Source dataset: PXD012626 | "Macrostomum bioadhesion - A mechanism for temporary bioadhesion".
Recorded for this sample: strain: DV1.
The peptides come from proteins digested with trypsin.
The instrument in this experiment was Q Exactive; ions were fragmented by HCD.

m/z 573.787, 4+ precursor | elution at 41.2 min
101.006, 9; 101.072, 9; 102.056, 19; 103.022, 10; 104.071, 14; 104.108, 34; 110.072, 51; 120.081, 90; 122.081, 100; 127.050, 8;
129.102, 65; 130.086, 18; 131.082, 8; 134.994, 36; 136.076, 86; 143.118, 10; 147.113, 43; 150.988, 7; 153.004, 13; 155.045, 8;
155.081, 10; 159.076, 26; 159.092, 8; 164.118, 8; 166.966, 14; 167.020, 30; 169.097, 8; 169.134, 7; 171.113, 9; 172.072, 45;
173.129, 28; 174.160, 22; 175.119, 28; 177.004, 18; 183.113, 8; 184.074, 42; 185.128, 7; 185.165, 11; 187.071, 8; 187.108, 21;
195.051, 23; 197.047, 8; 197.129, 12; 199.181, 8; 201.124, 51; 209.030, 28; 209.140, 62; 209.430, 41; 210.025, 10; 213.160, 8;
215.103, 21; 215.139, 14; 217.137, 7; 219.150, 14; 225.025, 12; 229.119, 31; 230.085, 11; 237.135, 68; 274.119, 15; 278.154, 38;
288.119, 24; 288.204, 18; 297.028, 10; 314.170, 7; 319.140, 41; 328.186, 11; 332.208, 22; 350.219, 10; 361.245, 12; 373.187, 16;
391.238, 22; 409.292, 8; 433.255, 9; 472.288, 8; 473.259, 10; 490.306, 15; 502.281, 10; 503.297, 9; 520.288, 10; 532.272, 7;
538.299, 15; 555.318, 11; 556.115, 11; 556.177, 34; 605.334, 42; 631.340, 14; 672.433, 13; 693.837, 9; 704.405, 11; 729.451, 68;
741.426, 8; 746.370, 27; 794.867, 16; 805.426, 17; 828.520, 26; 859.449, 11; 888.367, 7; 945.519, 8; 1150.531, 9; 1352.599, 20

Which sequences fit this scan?
HVLTSYGERLDDSDVDVIMK
Probability: 99%

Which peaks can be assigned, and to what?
[(102.056, "immonium E"), (110.072, "immonium H"), (129.102, "y1-H2O"), (130.086, "y1-NH3"), (136.076, "immonium Y"), (147.113, "y1"), (209.140, "a2"), (237.135, "b2"), (278.154, "y2"), (314.170, "internal VDV"), (328.186, "internal DVI"), (332.208, "b3-H2O"), (350.219, "b3"), (391.238, "y3"), (433.255, "b4-H2O"), (490.306, "y4"), (520.288, "b5-H2O"), (538.299, "b5"), (605.334, "y5"), (693.837, "b12++"), (704.405, "y6"), (794.867, "b14++")]

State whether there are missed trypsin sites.
n = 1; after R9.

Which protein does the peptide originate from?
EF-hand domain-containing protein (A0A1I8JSD6), residues 34 to 53; number of other genes with the same peptide: 6.

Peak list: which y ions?
y1, y2, y3, y4, y5 and y6.